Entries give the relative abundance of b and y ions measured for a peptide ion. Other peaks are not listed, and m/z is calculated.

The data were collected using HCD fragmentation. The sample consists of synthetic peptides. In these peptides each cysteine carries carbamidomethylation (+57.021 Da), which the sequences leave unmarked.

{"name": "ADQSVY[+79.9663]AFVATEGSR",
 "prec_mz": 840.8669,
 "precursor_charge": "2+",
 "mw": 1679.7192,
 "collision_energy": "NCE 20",
 "ions": [[175.119, 50, "y1"], [187.071, 20, "b2"], [262.151, 20, "y2"], [315.130, 250, "b3"], [319.172, 180, "y3"], [402.162, 150, "b4"], [448.215, 150, "y4"], [501.230, 270, "b5"], [549.263, 350, "y5"], [620.300, 829, "y6"], [640.290, 50, "y11²⁺"], [683.806, 140, "y12²⁺"], [719.368, 360, "y7"], [744.260, 170, "b6"], [747.835, 350, "y13²⁺"], [805.348, 20, "y14²⁺"], [815.297, 160, "b7"], [866.437, 360, "y8"], [937.474, 330, "y9"], [962.366, 210, "b8"], [1061.434, 370, "b9"], [1132.471, 200, "b10"], [1180.503, 999, "y10"], [1233.519, 50, "b11"], [1279.572, 210, "y11"], [1366.604, 320, "y12"]]}

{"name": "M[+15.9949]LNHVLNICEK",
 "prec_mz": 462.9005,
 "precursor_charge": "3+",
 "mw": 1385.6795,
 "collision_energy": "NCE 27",
 "ions": [[147.113, 120, "y1"], [256.618, 70, "b4²⁺"], [261.127, 60, "b2"], [275.139, 40, "y4²⁺"], [276.155, 90, "y2"], [306.152, 140, "b5²⁺"], [332.160, 30, "y5²⁺"], [362.694, 20, "b6²⁺"], [375.170, 60, "b3"], [388.702, 60, "y6²⁺"], [419.716, 40, "b7²⁺"], [436.186, 490, "y3"], [438.236, 30, "y7²⁺"], [506.766, 130, "y8²⁺"], [512.229, 340, "b4"], [549.270, 370, "y4"], [556.273, 30, "b9²⁺"], [563.787, 300, "y9²⁺"], [611.297, 240, "b5"], [620.329, 180, "y10²⁺"], [663.313, 999, "y5"], [724.381, 70, "b6"], [776.397, 739, "y6"], [838.424, 80, "b7"], [875.466, 120, "y7"], [951.508, 10, "b8"], [1012.524, 10, "y8"]]}

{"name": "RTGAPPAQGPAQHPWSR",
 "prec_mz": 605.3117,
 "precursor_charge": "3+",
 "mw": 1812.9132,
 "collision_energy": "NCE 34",
 "ions": [[158.092, 20, "b3²⁺"], [175.119, 160, "y1"], [242.137, 260, "b5²⁺"], [262.151, 70, "y2"], [273.145, 20, "y4²⁺"], [290.664, 160, "b6²⁺"], [315.178, 20, "b3"], [326.182, 90, "b7²⁺"], [341.675, 90, "y5²⁺"], [386.215, 719, "b4"], [390.212, 50, "b8²⁺"], [405.704, 20, "y6²⁺"], [418.722, 150, "b9²⁺"], [441.222, 20, "y7²⁺"], [448.230, 80, "y3"], [467.249, 60, "b10²⁺"], [483.267, 140, "b5"], [489.749, 230, "y8²⁺"], [502.767, 30, "b11²⁺"], [518.260, 150, "y9²⁺"], [545.283, 999, "y4"], [582.289, 10, "y10²⁺"], [635.326, 60, "b13²⁺"], [651.357, 500, "b7"], [666.334, 30, "y12²⁺"], [682.342, 400, "y5"], [714.860, 180, "y13²⁺"], [779.416, 260, "b8"], [810.401, 170, "y6"], [820.408, 20, "b16²⁺"], [829.413, 20, "y16²⁺"], [836.437, 360, "b9"], [881.438, 110, "y7"], [978.490, 260, "y8"], [1004.527, 80, "b11"], [1035.512, 330, "y9"], [1132.586, 180, "b12"], [1163.570, 60, "y10"], [1234.608, 40, "y11"], [1331.660, 30, "y12"]]}

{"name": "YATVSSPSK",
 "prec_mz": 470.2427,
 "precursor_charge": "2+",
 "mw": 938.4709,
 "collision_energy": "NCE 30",
 "ions": [[147.113, 140, "y1"], [234.145, 320, "y2"], [235.108, 619, "b2"], [336.155, 200, "b3"], [418.230, 789, "y4"], [505.262, 939, "y5"], [604.330, 270, "y6"], [705.378, 999, "y7"], [776.415, 410, "y8"]]}

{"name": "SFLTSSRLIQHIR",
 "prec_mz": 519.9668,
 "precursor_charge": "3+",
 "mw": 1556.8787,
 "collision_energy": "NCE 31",
 "ions": [[175.119, 30, "y1"], [235.108, 180, "b2"], [348.192, 20, "b3"], [425.262, 10, "y3"], [511.815, 30, "y8²⁺"], [553.320, 20, "y4"], [555.331, 180, "y9²⁺"], [605.854, 689, "y10²⁺"], [662.396, 999, "y11²⁺"], [735.931, 30, "y12²⁺"]]}